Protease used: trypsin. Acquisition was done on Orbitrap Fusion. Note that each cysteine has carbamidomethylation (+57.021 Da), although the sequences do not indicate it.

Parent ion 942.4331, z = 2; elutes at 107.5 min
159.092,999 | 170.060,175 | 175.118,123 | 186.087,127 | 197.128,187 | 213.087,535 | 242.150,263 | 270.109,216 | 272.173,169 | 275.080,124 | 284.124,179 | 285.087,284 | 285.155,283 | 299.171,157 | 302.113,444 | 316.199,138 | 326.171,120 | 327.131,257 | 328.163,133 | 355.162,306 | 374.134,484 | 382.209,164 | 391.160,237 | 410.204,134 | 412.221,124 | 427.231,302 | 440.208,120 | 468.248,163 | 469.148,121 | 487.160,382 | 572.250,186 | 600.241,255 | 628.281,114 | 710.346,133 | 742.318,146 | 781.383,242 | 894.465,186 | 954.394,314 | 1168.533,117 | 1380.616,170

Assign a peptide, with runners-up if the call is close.
1) AAVGQPDAAICGGPDIWDA [secure, 99%]

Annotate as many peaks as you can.
159.092 [imm. W]; 242.150 [b3]; 270.109 [GPD internal]; 275.080 [CGG internal]; 284.124 [PDA internal]; 285.155 [VGQ internal]; 299.171 [b4]; 326.171 [PDI internal]; 327.131 [GGPD internal]; 355.162 [PDAA internal]; 382.209 [VGQP internal]; 391.160 [y3]; 410.204 [b5-NH3]; 427.231 [b5]; 468.248 [PDAAI internal]; 710.346 [b8]; 781.383 [b9]; 894.465 [b10]; 1168.533 [b13]; 1380.616 [b15]

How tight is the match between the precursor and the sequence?
The expected m/z is 942.4333, making the error -0.2 ppm.